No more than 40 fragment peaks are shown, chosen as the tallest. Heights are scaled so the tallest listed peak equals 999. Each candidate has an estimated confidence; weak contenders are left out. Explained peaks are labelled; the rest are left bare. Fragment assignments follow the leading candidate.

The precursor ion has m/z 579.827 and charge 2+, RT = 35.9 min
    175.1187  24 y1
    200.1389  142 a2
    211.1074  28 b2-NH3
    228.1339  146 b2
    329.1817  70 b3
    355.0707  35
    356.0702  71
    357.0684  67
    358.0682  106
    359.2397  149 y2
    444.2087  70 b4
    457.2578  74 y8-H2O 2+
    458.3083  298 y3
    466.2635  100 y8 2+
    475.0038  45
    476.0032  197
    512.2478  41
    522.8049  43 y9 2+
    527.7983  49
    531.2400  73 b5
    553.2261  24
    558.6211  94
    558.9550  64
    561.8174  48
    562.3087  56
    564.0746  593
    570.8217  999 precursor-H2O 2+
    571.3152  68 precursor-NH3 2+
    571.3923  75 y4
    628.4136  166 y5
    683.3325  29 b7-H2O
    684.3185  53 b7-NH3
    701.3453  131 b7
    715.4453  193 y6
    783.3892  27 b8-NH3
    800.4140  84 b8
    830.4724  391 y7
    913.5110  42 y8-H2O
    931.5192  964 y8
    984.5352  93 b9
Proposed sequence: NLTDSGIVK[Propionyl]R [0.90]
Theoretical neutral mass: 1157.6404 Da | Matched intensity: 75% | Residues whose order the peaks leave open: none

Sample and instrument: Sample conditions: organism: Acanthamoeba castellanii; extract: acid-extracted histones. Protein cleavage by trypsin. Tandem mass spectra were obtained on Orbitrap Fusion Lumos by means of CID fragmentation.